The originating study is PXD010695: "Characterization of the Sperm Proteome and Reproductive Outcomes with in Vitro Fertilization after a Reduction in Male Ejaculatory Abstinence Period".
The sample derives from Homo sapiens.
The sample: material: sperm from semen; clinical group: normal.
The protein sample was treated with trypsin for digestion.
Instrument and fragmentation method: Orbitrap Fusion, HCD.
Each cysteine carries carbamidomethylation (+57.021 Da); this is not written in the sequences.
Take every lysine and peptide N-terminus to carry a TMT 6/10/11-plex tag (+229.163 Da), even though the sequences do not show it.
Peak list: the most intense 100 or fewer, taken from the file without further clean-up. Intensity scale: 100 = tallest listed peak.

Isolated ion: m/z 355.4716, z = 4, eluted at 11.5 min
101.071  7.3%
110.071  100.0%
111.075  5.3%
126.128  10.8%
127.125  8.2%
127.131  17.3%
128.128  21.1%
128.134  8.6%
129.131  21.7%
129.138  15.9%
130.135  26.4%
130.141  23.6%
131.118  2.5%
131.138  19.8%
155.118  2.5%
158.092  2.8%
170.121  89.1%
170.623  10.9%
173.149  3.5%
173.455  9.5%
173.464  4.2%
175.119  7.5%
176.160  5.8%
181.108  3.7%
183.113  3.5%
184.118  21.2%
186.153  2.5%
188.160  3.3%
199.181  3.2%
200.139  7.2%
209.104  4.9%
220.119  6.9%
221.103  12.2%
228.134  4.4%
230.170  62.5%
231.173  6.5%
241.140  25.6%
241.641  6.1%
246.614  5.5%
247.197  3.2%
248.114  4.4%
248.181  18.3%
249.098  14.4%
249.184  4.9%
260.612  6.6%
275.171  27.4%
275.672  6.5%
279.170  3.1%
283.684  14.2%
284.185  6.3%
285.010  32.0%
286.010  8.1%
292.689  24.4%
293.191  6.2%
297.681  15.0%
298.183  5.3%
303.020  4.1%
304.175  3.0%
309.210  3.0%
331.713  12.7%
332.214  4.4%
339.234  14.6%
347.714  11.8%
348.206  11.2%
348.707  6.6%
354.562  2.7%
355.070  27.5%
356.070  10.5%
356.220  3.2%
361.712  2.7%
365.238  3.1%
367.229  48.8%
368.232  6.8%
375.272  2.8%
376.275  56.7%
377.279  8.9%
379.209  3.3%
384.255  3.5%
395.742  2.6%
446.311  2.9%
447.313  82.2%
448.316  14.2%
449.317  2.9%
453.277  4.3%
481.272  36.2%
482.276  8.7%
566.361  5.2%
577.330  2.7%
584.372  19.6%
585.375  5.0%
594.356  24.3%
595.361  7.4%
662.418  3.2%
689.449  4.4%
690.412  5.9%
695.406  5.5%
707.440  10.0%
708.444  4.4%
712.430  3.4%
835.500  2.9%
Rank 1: HNLIQHAK
Confidence: 99%
PTMs: only the fixed ones
Monoisotopic mass: 1417.8560 Da
Precursor error: +0.9 ppm
Matched intensity: 67%
Backbone bonds with an ion: 7 of 7
Organism: Homo sapiens
Fragment ions:
y1: 376.275
y2: 447.313
y3: 584.372
y3++: 292.689
y4: 712.430
b1: 367.229
b1++: 184.118
b2: 481.272
b2++: 241.140
b3: 594.356
b3++: 297.681
b4: 707.440
b5: 835.500
y4-NH3: 695.406
y4-NH3++: 348.206
b3-NH3: 577.330
b4-NH3: 690.412
a1: 339.234
a2: 453.277
a3: 566.361
internal-HA-CO: 181.108
internal-NL-CO: 200.139
internal-HA: 209.104
internal-NL: 228.134
internal-IQH: 379.209
Q immonium: 101.071
H immonium: 110.071
cleaved tag: 230.170
reporter: 126.128
reporter: 127.125
reporter: 127.131
reporter: 128.128
reporter: 128.134
reporter: 129.131
reporter: 129.138
reporter: 130.135
reporter: 130.141
reporter: 131.138
H immonium isotope: 111.075
cleaved tag isotope: 231.173
b2++ isotope: 241.641
y3++ isotope: 293.191
b3++ isotope: 298.183
y4-NH3++ isotope: 348.707
b1 isotope: 368.232
y1 isotope: 377.279
y2 isotope: 448.316
y2 2nd isotope: 449.317
b2 isotope: 482.276
y3 isotope: 585.375
b3 isotope: 595.361
b4 isotope: 708.444